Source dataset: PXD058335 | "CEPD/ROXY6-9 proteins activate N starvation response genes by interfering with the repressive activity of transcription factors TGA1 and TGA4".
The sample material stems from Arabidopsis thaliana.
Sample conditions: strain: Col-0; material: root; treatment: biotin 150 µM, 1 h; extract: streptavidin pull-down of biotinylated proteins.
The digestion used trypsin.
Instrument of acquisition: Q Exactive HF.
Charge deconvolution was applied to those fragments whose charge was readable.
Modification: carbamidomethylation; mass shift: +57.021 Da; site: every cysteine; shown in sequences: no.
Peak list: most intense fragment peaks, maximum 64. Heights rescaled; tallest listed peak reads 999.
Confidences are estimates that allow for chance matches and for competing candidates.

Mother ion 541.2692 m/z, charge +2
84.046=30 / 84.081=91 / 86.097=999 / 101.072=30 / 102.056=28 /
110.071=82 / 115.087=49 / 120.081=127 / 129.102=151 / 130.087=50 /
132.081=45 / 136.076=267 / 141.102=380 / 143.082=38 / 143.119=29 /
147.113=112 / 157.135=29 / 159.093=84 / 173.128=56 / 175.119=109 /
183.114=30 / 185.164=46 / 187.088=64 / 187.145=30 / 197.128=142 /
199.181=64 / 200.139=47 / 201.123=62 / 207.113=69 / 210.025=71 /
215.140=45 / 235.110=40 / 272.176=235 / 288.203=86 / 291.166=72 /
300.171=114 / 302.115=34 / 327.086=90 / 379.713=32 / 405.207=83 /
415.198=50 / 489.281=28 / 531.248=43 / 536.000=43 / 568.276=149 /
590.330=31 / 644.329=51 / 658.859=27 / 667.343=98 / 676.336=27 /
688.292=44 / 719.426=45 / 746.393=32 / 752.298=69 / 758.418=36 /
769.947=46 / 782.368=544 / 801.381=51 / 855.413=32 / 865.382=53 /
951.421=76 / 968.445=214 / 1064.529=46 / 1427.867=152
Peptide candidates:
1. IWDVYNSGK	99%
Mods: none
Formula: C50H72N12O15
Monoisotopic mass: 1080.5240 Da
Mass error: -0.2 ppm
Share of listed intensity explained: 55%
Backbone bonds with an ion: 7 of 8
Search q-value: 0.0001
Annotated peaks:
imm(L/I): 86.097
y7: 782.368
imm(Y): 136.076
a2: 272.176
y8: 968.445
y1-H2O: 129.102
y5: 568.276
b2: 300.171
y1: 147.113
y6: 667.343
imm(K-NH3): 84.081
imm(W): 159.093
y4: 405.207
y8-NH3: 951.421
y3: 291.166
b3: 415.198
y1-NH3: 130.087
WD internal: 302.115